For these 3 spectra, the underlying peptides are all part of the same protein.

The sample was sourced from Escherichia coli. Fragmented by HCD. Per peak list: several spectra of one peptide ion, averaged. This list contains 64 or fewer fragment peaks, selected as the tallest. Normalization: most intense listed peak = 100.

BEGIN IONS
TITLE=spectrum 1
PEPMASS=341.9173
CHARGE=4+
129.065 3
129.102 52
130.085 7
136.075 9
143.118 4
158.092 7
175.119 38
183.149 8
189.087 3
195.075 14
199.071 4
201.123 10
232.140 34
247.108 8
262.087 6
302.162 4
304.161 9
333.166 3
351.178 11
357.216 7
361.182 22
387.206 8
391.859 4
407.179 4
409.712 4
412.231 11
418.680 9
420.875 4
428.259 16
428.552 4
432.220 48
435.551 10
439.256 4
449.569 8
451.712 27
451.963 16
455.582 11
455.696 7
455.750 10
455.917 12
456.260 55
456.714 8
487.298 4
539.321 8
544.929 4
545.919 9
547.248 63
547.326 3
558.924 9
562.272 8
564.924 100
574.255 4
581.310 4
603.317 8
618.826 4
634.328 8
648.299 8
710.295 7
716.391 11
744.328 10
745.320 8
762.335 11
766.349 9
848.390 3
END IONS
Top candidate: KVEVM(ox)NTDAEGR - 0.99
Peak assignments:
mz,ion
158.092,y1-NH3
175.119,y1
232.140,y2
302.162,b5(2+)
357.216,b3
361.182,y3
409.712,b7(2+)
432.220,y4
439.256,b4-NH3
539.321,b5-CH4SO
547.248,y5
603.317,b5
648.299,y6
744.328,y7-H2O
745.320,y7-H2O iso1
762.335,y7

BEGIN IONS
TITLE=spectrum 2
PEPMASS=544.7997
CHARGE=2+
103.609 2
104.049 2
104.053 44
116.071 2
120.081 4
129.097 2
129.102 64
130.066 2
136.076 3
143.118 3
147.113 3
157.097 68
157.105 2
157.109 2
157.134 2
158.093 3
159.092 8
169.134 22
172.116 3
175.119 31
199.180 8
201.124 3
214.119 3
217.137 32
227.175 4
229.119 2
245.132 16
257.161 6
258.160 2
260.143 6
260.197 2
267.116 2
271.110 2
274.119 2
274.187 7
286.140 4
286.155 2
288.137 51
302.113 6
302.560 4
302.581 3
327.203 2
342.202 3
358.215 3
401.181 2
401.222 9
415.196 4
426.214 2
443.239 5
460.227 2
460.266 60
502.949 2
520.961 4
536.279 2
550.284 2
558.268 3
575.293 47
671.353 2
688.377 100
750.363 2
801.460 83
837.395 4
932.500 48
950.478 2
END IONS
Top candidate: (carb)-LMIIDWVR - 0.99
Peak assignments:
mz,ion
104.053,immonium M
129.102,a1
157.097,b1
157.109,y1-H2O
158.093,y1-NH3
159.092,immonium W
175.119,y1
199.180,int(II-CO)
201.124,int(ID-CO)
217.137,int(MI-CO)
227.175,int(II)
229.119,int(ID)
245.132,int(MI)
257.161,y2-NH3
258.160,int(WV-CO)
260.143,a2
274.119,int(DW-CO)
274.187,y2
286.155,int(WV)
288.137,b2
302.113,int(DW)
342.202,int(IID)
358.215,int(MII)
401.181,int(DWV)
401.222,b3
415.196,int(IDW)
443.239,y3-NH3
460.266,y3
558.268,y4-NH3
575.293,y4
671.353,y5-NH3
688.377,y5
801.460,y6
932.500,y7

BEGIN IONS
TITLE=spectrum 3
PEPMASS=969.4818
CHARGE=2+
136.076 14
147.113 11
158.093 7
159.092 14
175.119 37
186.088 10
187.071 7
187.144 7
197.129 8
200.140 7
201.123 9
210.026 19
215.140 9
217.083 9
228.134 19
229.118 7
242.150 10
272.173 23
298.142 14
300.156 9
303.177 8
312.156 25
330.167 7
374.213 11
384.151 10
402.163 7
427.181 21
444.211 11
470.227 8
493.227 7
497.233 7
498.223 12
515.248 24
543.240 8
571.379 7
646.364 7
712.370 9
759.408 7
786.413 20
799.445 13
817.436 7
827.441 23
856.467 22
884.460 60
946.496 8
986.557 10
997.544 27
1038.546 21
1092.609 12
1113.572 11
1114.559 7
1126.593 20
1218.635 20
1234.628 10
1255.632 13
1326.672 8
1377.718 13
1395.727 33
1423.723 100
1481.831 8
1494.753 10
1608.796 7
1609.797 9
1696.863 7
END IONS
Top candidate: DTINAPAEELGPS(fo)QLAQR - 0.99
Peak assignments:
mz,ion
158.093,y1-NH3
175.119,y1
186.088,int(NA)
187.144,int(TI-CO)
197.129,int(TI-H2O)
200.140,int(IN-CO)
215.140,int(TI)
217.083,b2
228.134,int(IN)
242.150,int(QL)
298.142,int(PAE)
300.156,int(ELG)
303.177,y2
312.156,b3-H2O
330.167,b3
374.213,y3
427.181,b4-NH3
444.211,b4
497.233,b5-H2O
498.223,b5-NH3
515.248,b5
712.370,y13(2+)
827.441,y7
884.460,y8
997.544,y9
1126.593,y10
1255.632,y11
1326.672,y12
1423.723,y13
1494.753,y14
1608.796,y15
1609.797,y15 iso1

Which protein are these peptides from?
Peptidase B (pepB, P37095).

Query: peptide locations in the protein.
LMIIDWVR (104-111), DTINAPAEELGPSQLAQR (112-129), KVEVMNTDAEGR (270-281).

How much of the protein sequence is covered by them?
Coverage 9% (38/427 residues).